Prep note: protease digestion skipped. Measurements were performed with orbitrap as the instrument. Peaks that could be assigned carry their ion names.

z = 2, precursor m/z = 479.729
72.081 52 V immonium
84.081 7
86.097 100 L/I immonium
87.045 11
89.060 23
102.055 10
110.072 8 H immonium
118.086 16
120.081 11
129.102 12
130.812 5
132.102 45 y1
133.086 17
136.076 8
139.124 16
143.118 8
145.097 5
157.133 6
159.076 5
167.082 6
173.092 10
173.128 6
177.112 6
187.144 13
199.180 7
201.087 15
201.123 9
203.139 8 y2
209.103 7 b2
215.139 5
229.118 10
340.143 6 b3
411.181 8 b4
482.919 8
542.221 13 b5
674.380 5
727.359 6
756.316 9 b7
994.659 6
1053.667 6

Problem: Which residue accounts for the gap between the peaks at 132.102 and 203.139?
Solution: Gap 71.037: alanine (A), residue mass 71.037.

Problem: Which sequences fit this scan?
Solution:
1. AHMAMVDAL	almost certain